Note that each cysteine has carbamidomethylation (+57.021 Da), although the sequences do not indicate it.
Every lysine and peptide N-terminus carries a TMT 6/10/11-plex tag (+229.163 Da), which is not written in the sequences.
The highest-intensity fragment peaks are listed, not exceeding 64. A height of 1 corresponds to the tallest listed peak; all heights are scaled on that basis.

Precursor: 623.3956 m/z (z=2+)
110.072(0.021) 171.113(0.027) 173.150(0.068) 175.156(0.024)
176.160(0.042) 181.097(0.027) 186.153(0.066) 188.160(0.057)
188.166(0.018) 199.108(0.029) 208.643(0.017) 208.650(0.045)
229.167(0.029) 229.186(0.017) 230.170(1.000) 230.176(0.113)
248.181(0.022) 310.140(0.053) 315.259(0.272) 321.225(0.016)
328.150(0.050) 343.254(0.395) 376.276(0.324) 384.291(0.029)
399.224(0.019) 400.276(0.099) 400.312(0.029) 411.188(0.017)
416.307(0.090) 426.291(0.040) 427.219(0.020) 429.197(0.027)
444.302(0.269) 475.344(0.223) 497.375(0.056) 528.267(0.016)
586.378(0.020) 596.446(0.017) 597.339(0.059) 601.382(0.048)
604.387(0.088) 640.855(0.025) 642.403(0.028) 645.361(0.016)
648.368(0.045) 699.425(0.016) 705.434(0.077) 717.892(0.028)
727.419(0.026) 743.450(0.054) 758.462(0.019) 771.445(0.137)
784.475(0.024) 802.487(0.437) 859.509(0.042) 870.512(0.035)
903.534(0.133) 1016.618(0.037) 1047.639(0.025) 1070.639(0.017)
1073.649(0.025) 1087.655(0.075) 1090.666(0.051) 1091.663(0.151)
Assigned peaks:
230.170 intact tag
802.487 y5+
343.254 b1+
376.276 y1+
315.259 a1+
444.302 b2+
475.344 y2+
771.445 b5+
903.534 y6+
416.307 a2+
604.387 y3+
705.434 y4+
743.450 a5+
310.140 int PTE-H2O
328.150 int PTE
426.291 b2-H2O+
870.512 b6+
199.108 int TP
642.403 b4+
181.097 int TP-H2O
171.113 int TP-CO
429.197 int TPTE
784.475 y5-H2O+
586.378 y3-H2O+
427.219 int PTEV
Best match: LTPTEVK
Est. probability: 99%
Chemical formula: C51[13C]8H102N10[15N]2O16; Theoretical neutral mass: 1244.7746 Da; Protein's organism: Homo sapiens; Residues the ladder does not order: none

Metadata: Sample source (organism): Homo sapiens. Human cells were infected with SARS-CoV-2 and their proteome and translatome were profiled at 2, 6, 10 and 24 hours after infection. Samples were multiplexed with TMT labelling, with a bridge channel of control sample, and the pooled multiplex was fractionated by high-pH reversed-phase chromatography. The peptides result from digestion with trypsin. Note that the data were acquired on Q Exactive HF with HCD fragmentation.